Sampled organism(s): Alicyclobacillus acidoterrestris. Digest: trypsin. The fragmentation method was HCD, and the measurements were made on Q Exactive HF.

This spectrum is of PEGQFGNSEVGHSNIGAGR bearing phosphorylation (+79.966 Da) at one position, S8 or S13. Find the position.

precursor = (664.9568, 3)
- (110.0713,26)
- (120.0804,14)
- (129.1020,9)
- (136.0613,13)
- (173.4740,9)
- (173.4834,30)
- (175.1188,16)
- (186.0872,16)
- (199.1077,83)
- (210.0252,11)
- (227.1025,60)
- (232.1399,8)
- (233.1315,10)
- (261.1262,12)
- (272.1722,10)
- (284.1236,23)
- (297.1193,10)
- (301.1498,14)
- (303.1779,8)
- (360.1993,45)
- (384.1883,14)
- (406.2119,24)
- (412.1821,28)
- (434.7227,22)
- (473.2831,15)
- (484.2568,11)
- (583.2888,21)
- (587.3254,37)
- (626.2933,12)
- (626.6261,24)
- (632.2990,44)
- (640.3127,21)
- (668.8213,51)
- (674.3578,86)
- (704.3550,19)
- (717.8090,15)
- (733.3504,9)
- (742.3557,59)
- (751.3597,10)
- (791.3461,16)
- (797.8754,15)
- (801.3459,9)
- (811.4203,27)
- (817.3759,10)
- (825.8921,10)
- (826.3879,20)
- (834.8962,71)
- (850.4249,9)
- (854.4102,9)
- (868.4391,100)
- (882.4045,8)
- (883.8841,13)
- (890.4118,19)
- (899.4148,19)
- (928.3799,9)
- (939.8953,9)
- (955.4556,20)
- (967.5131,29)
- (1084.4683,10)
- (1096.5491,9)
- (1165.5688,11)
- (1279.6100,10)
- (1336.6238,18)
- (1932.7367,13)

S8 accounts for y7 at 674.3578, y9 at 868.4391 and y10 at 967.5131, which S13 cannot do. The modification is assigned to S8: PEGQFGNS[Phospho]EVGHSNIGAGR.

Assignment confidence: 0.99
Fragment matches: [(110.0713, "H immonium"), (120.0804, "F immonium"), (175.1188, "y1"), (186.0872, "internal GQ"), (199.1077, "a2"), (227.1025, "b2"), (232.1399, "y2"), (284.1236, "b3"), (303.1779, "y3"), (360.1993, "y4"), (384.1883, "a4"), (406.2119, "y8++"), (412.1821, "b4"), (434.7227, "y9++"), (473.2831, "y5"), (484.2568, "y10++"), (583.2888, "y12-H3PO4++"), (587.3254, "y6"), (632.2990, "precursor-H3PO4+++"), (640.3127, "y13-H3PO4++"), (668.8213, "y14-H3PO4++"), (674.3578, "y7"), (717.8090, "y14++"), (742.3557, "y15-H3PO4++"), (791.3461, "y15++"), (811.4203, "y8"), (834.8962, "y17-H3PO4++"), (850.4249, "y9-H2O"), (868.4391, "y9"), (883.8841, "y17++"), (899.4148, "y18-H3PO4++"), (928.3799, "b9-H3PO4"), (939.8953, "y18-NH3++"), (967.5131, "y10"), (1084.4683, "b11-H3PO4"), (1096.5491, "y11"), (1165.5688, "y12-H3PO4"), (1279.6100, "y13-H3PO4"), (1336.6238, "y14-H3PO4")]